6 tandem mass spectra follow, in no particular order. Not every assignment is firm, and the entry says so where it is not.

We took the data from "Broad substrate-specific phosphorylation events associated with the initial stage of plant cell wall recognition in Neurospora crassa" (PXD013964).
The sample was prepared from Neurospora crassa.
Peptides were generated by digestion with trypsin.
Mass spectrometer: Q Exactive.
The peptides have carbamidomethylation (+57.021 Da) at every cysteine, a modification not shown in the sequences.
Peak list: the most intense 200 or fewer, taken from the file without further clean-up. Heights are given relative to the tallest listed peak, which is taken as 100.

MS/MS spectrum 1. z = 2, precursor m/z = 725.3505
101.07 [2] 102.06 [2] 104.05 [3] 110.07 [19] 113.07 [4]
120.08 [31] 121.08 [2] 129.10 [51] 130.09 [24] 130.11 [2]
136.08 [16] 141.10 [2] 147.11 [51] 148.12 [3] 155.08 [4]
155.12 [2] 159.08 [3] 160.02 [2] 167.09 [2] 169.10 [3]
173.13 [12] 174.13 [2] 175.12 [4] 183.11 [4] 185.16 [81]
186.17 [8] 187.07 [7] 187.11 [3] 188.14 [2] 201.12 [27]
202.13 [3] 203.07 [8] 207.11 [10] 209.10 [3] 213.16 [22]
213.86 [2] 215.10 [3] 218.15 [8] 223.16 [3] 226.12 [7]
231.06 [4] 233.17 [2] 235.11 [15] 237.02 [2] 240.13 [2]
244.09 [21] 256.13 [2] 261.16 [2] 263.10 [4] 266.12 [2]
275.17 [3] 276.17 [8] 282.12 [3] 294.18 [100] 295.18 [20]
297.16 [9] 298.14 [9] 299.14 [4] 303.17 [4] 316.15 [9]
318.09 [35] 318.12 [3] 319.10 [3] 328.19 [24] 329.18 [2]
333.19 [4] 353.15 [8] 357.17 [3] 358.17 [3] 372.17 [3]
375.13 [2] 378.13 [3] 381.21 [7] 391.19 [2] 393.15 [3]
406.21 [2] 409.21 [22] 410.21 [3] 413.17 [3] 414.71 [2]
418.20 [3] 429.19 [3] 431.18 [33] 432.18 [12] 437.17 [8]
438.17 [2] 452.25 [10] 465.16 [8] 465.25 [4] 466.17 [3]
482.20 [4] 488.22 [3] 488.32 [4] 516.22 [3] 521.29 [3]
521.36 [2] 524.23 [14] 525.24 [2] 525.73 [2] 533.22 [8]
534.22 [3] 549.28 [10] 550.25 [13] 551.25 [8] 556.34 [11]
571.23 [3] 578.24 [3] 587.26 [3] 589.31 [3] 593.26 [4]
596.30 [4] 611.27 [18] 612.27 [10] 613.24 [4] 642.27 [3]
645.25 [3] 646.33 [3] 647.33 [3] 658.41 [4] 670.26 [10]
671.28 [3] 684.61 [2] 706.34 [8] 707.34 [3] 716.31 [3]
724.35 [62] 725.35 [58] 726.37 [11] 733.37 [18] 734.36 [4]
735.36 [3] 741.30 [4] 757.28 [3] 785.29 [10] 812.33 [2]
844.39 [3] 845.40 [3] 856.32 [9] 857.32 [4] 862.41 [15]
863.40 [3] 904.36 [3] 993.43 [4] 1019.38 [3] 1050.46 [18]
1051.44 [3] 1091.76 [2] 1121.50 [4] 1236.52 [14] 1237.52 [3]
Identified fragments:
y1	147.11
y2	218.15
y3	381.21
y4	452.25
y5	589.31
y6	646.33
y7	733.37
y8	862.41
y9	993.43
y10	1050.46
y10^2	525.73
y11	1121.50
y12	1236.52
b2	213.16
b3	328.19
y1-H2O	129.10
y1-NH3	130.09
y2-NH3	201.12
y7-H2O^2	358.17
y8-H2O	844.39
y9-H2O^2	488.22
a2	185.16
DAG internal	244.09
GHA internal	266.12
SGH internal	282.12
SGHA internal	353.15
HAY internal	372.17
DAGM internal	375.13
GHAY internal	429.19
immonium E	102.06
immonium M	104.05
immonium H	110.07
immonium Y	136.08
y1-H2O isotope	130.11
y1 isotope	148.12
a2 isotope	186.17
y2-NH3 isotope	202.13
y6 isotope	647.33
y12 isotope	1237.52
Interpretation: LVDAGMESGHAYAK with an M+1 precursor
ID confidence: 0.99
Alternative assignments: none in contention
Explained intensity: 37%
Bond coverage: 12 of 13
Source protein: Nitrite reductase [NAD(P)H] (nit-6, P38681)
Location: 696-709
Neutral mass: 1448.686 Da (M+1 peak)

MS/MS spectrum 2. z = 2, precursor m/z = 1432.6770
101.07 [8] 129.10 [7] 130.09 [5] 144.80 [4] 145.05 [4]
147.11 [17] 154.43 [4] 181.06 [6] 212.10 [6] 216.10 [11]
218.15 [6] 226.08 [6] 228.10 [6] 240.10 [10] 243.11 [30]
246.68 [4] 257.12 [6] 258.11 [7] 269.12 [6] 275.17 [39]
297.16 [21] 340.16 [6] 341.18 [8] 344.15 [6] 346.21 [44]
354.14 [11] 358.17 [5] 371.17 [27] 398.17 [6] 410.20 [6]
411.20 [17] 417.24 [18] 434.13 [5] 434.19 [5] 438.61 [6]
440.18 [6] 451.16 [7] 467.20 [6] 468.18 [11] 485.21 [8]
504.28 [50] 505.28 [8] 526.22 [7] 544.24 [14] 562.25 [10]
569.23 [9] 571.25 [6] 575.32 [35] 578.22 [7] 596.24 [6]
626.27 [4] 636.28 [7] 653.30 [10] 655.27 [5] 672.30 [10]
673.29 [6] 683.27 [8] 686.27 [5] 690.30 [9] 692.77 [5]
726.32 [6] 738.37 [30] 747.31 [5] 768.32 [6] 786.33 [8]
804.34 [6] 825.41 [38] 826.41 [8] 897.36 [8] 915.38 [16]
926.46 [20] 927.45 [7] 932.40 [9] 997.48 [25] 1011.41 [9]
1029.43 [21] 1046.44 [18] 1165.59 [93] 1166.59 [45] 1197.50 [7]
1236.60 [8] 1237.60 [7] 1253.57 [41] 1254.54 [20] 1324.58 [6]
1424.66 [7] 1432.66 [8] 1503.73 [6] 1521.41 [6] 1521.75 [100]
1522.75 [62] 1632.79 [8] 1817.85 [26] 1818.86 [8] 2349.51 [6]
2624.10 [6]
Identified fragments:
y1	147.11
y2	218.15
y3	275.17
y4	346.21
y5	417.24
y6	504.28
y7	575.32
y8	738.37
y9	825.41
y10	926.46
y11	997.48
y13	1165.59
y14	1236.60
y17	1521.75
b5	434.19
b6	562.25
b7	690.30
b8	804.34
b9	932.40
b10	1046.44
y1-H2O	129.10
y1-NH3	130.09
y17-H2O	1503.73
y18-NH3	1632.79
b3-H2O	258.11
b6-H2O	544.24
b7-H2O	672.30
b8-H2O	786.33
b9-NH3	915.38
b10-NH3	1029.43
b12-NH3	1197.50
b13-H2O	1324.58
NP internal	212.10
SQ internal	216.10
QN internal	243.11
QQ internal	257.12
PAQ internal	297.16
QNP internal	340.16
PAAT internal	341.18
SQQ internal	344.15
QQN internal	371.17
QNPA internal	411.20
immonium Q	101.07
y6 isotope	505.28
b7-H2O isotope	673.29
y9 isotope	826.41
y13 isotope	1166.59
y14 isotope	1237.60
y17 isotope	1522.75
Interpretation: TSSASQQNQNPAQPTSAPAATSYASAAGAK with an M+1 precursor
ID confidence: 0.99
Alternative assignments: none in contention
Explained intensity: 72%
Bond coverage: 20 of 29
Source protein: MIF4G domain-containing protein (NCU07868, U9WGE0)
Location: 2-31
Neutral mass: 2863.339 Da (M+1 peak)

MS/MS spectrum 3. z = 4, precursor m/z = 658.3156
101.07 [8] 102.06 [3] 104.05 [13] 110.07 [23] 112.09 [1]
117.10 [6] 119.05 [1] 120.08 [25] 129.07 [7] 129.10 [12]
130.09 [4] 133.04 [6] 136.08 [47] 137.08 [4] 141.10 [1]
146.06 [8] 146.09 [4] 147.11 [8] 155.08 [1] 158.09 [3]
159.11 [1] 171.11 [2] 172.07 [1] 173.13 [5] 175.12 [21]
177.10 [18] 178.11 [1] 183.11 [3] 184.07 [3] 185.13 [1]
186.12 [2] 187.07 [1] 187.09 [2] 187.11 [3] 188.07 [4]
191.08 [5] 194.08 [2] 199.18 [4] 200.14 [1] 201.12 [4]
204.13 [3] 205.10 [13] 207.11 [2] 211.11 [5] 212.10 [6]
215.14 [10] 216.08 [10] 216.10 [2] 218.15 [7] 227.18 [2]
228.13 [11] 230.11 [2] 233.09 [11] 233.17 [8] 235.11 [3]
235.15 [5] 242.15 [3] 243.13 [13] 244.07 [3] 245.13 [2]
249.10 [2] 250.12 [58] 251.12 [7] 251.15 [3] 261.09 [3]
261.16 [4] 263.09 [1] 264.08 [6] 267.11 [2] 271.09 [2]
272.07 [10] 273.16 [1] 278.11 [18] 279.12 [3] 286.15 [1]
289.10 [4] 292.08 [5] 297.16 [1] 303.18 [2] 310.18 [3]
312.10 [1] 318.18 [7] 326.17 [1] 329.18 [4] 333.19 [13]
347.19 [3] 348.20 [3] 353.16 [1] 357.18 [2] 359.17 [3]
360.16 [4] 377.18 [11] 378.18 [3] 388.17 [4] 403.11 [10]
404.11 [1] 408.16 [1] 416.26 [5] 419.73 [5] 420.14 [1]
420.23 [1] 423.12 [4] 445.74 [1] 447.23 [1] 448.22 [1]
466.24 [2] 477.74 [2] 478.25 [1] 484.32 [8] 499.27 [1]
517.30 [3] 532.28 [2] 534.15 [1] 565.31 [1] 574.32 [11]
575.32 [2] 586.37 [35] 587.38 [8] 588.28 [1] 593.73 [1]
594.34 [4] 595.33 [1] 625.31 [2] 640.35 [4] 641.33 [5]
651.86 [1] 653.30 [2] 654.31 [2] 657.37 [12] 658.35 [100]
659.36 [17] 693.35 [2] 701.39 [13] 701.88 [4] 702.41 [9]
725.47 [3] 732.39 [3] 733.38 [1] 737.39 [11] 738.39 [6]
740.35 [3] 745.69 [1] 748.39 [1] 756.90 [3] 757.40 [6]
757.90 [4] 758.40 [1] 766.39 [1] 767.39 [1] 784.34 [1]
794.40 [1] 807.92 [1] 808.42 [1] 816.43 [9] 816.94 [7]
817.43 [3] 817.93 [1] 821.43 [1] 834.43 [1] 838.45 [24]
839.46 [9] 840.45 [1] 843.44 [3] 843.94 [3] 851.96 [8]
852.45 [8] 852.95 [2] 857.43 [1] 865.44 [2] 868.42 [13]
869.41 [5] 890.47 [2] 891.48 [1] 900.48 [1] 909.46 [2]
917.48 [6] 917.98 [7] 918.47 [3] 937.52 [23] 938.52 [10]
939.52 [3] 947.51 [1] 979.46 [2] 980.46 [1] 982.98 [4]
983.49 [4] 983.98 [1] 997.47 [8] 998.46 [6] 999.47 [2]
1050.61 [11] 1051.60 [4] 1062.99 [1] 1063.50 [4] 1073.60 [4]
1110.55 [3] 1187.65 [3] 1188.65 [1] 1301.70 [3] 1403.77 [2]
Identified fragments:
y1	175.12
y2	303.18
y3	416.26
y5	586.37
y6	701.39
y7	838.45
y7^2	419.73
y8	937.52
y9	1050.61
y10	1187.65
y10^2	594.34
y11	1301.70
y12^2	701.88
y14^2	816.43
y15^2	851.96
y16^2	917.48
y17^2	982.98
y18^2	1062.99
b2	278.11
b3	377.18
y1-NH3	158.09
y2-NH3	286.15
y7-NH3	821.43
y9-NH3^2	517.30
y12-NH3^2	693.35
y13-H2O^2	756.90
y13-NH3^2	757.40
y14-NH3^2	807.92
y15-NH3^2	843.44
b2-NH3	261.09
b3-H2O	359.17
b3-NH3	360.16
a2	250.12
GL internal	171.11
LL-CO internal	199.18
VQ-CO internal	200.14
TQ-H2O internal	212.10
TN internal	216.10
LL internal	227.18
VQ internal	228.13
TQ internal	230.11
LQ internal	242.15
HL internal	251.15
MM internal	263.09
CM-CO internal	264.08
QC internal	289.10
CM internal	292.08
TNH internal	353.16
VQC internal	388.17
QCM internal	420.14
CMM internal	423.12
TNHL internal	466.24
immonium Q	101.07
immonium M	104.05
immonium H	110.07
immonium R-NH3	112.09
immonium C(cam)	133.04
immonium Y	136.08
immonium Y isotope	137.08
a2 isotope	251.12
b2 isotope	279.12
b3 isotope	378.18
y7^2 isotope	420.23
y5 isotope	587.38
y13-NH3^2 isotope	757.90
y13-NH3^2 2nd isotope	758.40
y14-NH3^2 isotope	808.42
y14^2 isotope	816.94
y7 isotope	839.46
y15-NH3^2 isotope	843.94
y15^2 isotope	852.45
y15^2 2nd isotope	852.95
y16^2 isotope	917.98
y16^2 2nd isotope	918.47
y8 isotope	938.52
y8 2nd isotope	939.52
y17^2 isotope	983.49
y18^2 isotope	1063.50
y10 isotope	1188.65
Interpretation: NYVQCMMATQTNHLVHDGLLQR with an M+1 precursor
ID confidence: 0.95
Alternative assignments: none in contention
Explained intensity: 48%
Bond coverage: 18 of 21
Source protein: Replication protein A subunit (rpa-1, Q1K7R9)
Location: 59-80
Neutral mass: 2629.233 Da (M+1 peak)

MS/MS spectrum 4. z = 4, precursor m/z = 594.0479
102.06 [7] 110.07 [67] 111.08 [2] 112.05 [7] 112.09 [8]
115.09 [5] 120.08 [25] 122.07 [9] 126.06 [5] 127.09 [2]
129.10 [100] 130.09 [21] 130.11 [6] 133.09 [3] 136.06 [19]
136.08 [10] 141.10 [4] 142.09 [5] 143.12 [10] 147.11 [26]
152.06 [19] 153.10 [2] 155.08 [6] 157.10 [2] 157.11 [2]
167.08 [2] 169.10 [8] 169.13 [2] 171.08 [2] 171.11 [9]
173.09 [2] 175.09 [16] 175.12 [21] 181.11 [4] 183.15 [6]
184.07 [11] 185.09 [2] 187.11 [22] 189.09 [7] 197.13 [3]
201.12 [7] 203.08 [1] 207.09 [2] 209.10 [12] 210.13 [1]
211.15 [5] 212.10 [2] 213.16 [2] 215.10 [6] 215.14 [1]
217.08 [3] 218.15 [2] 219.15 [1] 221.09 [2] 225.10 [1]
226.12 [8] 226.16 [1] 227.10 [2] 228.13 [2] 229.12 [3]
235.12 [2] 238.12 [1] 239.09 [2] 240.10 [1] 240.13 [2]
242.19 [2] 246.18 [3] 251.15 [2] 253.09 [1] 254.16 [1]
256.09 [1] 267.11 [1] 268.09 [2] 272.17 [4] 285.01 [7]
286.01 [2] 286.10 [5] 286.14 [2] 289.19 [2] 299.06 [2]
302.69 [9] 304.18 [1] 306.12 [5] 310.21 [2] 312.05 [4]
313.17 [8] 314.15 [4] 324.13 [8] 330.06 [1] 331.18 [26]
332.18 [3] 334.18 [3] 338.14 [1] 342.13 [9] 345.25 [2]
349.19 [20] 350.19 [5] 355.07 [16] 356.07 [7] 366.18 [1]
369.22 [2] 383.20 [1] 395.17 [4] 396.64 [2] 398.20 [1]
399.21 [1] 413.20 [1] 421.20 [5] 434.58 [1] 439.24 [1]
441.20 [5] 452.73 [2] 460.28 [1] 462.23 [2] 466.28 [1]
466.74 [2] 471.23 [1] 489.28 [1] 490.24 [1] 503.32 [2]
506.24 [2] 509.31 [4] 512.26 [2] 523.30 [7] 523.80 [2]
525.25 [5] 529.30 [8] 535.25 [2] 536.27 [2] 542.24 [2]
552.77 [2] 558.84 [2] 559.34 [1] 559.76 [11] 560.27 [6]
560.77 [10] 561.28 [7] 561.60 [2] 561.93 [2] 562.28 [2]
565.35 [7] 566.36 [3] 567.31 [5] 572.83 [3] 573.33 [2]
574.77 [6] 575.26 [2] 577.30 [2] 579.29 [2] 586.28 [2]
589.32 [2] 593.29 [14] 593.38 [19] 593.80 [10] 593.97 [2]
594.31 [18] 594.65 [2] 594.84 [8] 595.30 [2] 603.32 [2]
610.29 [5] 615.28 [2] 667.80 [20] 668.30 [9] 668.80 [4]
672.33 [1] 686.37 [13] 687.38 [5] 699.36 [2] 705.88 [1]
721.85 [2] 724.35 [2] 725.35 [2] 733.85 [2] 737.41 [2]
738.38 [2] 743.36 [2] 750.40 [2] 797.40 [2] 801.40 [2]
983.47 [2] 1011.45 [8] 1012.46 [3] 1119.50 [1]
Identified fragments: none made
Interpretation: unassigned
Neutral mass: 2372.162 Da

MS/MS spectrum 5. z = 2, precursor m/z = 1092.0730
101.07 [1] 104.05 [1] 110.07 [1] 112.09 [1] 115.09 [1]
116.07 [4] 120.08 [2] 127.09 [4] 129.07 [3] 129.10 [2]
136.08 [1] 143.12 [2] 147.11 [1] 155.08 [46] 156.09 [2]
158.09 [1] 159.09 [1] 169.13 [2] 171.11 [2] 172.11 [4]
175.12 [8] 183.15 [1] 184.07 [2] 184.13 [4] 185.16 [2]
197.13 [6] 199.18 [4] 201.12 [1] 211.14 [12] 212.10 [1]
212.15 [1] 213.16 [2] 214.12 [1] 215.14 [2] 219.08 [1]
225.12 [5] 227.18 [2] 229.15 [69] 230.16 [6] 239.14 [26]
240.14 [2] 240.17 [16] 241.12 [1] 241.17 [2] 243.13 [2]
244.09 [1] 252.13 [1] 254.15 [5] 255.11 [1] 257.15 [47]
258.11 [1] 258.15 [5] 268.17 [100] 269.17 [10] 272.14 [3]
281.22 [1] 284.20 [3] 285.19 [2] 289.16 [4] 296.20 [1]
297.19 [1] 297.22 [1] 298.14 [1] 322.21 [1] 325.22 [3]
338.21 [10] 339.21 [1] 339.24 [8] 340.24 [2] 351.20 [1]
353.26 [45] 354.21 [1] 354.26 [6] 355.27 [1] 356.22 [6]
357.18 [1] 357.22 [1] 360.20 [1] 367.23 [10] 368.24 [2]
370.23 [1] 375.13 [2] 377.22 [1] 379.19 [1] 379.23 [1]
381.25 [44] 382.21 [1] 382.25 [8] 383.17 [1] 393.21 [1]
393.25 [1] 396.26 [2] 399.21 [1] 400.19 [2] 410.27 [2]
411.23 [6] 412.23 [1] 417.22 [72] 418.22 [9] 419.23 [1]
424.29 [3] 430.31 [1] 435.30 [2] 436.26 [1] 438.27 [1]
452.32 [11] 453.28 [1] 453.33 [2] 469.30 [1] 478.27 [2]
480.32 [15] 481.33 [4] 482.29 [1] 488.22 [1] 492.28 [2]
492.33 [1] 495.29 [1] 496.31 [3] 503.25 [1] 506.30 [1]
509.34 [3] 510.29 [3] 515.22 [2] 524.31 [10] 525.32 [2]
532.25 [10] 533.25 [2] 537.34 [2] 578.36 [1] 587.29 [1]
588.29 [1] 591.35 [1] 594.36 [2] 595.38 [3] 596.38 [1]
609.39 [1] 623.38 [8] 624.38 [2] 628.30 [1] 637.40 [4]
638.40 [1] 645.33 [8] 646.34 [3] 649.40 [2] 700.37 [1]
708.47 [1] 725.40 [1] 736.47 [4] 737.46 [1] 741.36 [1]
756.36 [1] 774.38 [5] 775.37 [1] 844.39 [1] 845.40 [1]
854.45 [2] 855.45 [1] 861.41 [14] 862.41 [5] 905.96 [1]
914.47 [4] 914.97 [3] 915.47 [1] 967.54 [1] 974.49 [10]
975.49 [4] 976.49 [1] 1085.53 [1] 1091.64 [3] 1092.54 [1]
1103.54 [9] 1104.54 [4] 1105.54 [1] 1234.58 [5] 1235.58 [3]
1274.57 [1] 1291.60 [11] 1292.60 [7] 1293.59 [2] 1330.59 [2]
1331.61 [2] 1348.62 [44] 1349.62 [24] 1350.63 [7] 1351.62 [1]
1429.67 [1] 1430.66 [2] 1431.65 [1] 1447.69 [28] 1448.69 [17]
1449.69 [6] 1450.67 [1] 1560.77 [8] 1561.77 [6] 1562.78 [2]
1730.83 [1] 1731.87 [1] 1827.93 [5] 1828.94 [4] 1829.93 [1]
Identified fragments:
y1	175.12
y2	289.16
y3	360.20
y4	417.22
y5	532.25
y6	645.33
y7	774.38
y8	861.41
y9	974.49
y10	1103.54
y11	1234.58
y12	1291.60
y13	1348.62
y14	1447.69
y15	1560.77
y18	1827.93
y18^2	914.47
b2	257.15
b3	356.22
b5	510.29
b6	623.38
b7	736.47
y1-NH3	158.09
y2-NH3	272.14
y4-H2O	399.21
y4-NH3	400.19
y5-NH3	515.22
y6-NH3	628.30
y7-H2O	756.36
y8-NH3	844.39
y10-H2O	1085.53
y12-NH3	1274.57
y14-H2O	1429.67
y14-NH3	1430.66
y18-NH3^2	905.96
b2-H2O	239.14
b3-H2O	338.21
b5-H2O	492.28
a1	116.07
a2	229.15
a6	595.38
a7	708.47
GA-CO internal	101.07
PG-CO internal	127.09
GA internal	129.07
GL-CO internal	143.12
PG internal	155.08
VP-CO internal	169.13
GL internal	171.11
IV-CO internal	185.16
VP internal	197.13
LI-CO internal	199.18
LS internal	201.12
IV internal	213.16
VGG internal	214.12
EL-CO internal	215.14
EL-H2O internal	225.12
LI internal	227.18
EL internal	243.13
DGA internal	244.09
VPG internal	254.15
PGL internal	268.17
GLI internal	284.20
IDGA internal	357.18
IVPG internal	367.23
GGME internal	375.13
PGLI internal	381.25
PGLIV internal	480.32
PGLIVG internal	537.34
immonium M	104.05
immonium R-NH3	112.09
PG internal isotope	156.09
a2 isotope	230.16
b2-H2O isotope	240.14
b2 isotope	258.15
PGL internal isotope	269.17
b3-H2O isotope	339.21
b3 isotope	357.22
IVPG internal isotope	368.24
PGLI internal isotope	382.25
y4 isotope	418.22
y4 2nd isotope	419.23
PGLIV internal isotope	481.33
y5 isotope	533.25
a6 isotope	596.38
b6 isotope	624.38
y6 isotope	646.34
y8-NH3 isotope	845.40
y8 isotope	862.41
y9 isotope	975.49
y9 2nd isotope	976.49
y10 isotope	1104.54
y10 2nd isotope	1105.54
y11 isotope	1235.58
y12 isotope	1292.60
y12 2nd isotope	1293.59
y13 isotope	1349.62
y13 2nd isotope	1350.63
y14 isotope	1448.69
y14 2nd isotope	1449.69
y15 isotope	1561.77
y15 2nd isotope	1562.78
y18 isotope	1828.94
y18 2nd isotope	1829.93
Interpretation: E(me)IVPGLIVGGMELSEIDGANR
ID confidence: 0.90
Alternative assignments: none in contention
Precursor mass error: +0.5 ppm
Explained intensity: 79%
Bond coverage: 18 of 20
Source protein: Thiamine thiazole synthase (NCU06110, Q1K6I4)
Location: 291-311
Neutral mass: 2182.131 Da

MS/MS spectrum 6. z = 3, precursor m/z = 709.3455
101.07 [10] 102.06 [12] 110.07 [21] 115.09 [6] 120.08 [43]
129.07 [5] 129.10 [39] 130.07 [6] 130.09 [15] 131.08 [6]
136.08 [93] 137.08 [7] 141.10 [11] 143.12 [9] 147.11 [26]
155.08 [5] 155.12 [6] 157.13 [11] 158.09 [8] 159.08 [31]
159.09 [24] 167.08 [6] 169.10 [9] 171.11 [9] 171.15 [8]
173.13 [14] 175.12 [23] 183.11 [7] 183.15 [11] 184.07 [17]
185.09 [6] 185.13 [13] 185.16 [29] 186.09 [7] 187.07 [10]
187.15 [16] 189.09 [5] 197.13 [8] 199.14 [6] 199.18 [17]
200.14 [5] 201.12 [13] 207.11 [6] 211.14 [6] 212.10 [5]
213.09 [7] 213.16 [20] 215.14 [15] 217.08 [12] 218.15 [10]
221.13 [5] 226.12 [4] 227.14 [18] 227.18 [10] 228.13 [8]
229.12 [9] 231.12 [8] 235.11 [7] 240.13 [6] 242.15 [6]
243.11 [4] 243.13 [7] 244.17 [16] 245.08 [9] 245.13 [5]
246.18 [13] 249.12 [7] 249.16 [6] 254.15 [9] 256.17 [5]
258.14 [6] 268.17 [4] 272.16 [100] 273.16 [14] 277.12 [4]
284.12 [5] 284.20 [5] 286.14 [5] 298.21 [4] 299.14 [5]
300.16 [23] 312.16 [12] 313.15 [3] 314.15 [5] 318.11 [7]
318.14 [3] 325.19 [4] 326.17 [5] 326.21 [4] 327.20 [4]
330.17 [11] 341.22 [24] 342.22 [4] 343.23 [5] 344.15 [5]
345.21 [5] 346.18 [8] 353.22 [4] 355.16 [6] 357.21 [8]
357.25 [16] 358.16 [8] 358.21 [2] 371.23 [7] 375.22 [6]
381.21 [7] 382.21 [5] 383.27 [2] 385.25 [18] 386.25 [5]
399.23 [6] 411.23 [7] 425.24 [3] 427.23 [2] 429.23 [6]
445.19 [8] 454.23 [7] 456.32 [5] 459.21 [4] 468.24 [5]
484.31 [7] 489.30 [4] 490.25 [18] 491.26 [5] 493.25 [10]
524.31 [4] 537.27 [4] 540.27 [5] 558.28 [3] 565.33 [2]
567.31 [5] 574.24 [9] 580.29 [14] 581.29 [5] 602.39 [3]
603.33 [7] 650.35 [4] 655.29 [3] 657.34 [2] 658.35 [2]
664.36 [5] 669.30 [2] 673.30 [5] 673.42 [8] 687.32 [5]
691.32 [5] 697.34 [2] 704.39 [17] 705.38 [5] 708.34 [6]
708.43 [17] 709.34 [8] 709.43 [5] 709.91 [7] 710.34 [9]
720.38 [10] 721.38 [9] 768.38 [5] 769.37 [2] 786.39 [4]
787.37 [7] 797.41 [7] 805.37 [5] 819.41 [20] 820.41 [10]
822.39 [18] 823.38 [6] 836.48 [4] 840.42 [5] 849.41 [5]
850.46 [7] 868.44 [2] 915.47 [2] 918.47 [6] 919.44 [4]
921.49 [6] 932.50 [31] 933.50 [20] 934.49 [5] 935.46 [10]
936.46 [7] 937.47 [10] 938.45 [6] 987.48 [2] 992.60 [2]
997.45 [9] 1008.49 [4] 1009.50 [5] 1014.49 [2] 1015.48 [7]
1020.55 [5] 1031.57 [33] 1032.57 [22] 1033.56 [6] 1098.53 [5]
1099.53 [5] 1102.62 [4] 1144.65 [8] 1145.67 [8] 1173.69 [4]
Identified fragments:
y1	175.12
y3	346.18
y4	493.25
y5	580.29
y7	822.39
y8	935.46
y9	1098.53
b2	211.14
b3	326.17
b5	468.24
b6	567.31
b8	797.41
b9	868.44
y1-NH3	158.09
y6-NH3	691.32
y7-NH3	805.37
y19-NH3^2	997.45
b7-H2O	650.35
b10-H2O	937.47
b11-H2O	1008.49
a2	183.15
immonium Q	101.07
immonium E	102.06
immonium F	120.08
immonium Y	136.08
immonium Y isotope	137.08
y5 isotope	581.29
y8 isotope	936.46
b11-H2O isotope	1009.50
y9 isotope	1099.53
Interpretation: LPDAAVTEASAYLNQSFGNR with an M+2 precursor
ID confidence: 0.90
Alternative assignments: none in contention
Explained intensity: 19%
Bond coverage: 13 of 19
Source protein: Serine/threonine-protein phosphatase 2A activator 2 (rrd-2, Q7SEF9)
Location: 183-202
Neutral mass: 2125.015 Da (M+2 peak)